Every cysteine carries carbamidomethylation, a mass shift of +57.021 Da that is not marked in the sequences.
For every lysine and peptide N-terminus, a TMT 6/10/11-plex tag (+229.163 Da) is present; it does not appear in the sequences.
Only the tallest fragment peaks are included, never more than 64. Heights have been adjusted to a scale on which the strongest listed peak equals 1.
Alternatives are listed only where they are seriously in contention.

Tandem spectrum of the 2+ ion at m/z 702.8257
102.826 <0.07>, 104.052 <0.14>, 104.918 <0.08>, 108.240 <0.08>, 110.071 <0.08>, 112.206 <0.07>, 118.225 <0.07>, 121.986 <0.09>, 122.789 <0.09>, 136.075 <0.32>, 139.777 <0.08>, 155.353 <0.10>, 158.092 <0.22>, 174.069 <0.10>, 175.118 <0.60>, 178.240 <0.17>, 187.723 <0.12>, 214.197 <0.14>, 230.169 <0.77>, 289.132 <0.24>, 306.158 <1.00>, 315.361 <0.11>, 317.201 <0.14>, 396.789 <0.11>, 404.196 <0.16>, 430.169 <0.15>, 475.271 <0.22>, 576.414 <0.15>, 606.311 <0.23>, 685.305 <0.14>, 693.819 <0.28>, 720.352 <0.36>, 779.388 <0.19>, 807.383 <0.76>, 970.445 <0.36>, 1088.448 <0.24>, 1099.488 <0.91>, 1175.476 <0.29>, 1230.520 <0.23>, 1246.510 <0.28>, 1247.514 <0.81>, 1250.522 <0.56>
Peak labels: y2 306.158, b8 1099.488, tag ion 230.169, b6 807.383, y1 175.118, b5 720.352, b7 970.445, imm. Y 136.075, p-H2O++ 693.819, y2-NH3 289.132, y9 1088.448, b4 606.311, b9 1230.520, b3 475.271, y1-NH3 158.092, a6 779.388, b1 317.201, imm. M 104.052
Interpretation: SGTMNSYEMR
ID confidence: 99%
PTMs: only the fixed ones | Error: -0.6 ppm | Bonds covered: 8 of 9 | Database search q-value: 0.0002 | Protein: Calpain-2 catalytic subunit (CAPN2, A0ABI7WJN4) | Position in protein: 619-628 | Order not shown by the fragments: G2-T3

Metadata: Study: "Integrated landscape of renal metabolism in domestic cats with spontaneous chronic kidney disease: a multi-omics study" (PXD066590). This one is from Felis catus. Sample conditions: material: kidney cortex. The protease used was trypsin. The instrument used was Orbitrap Fusion Lumos.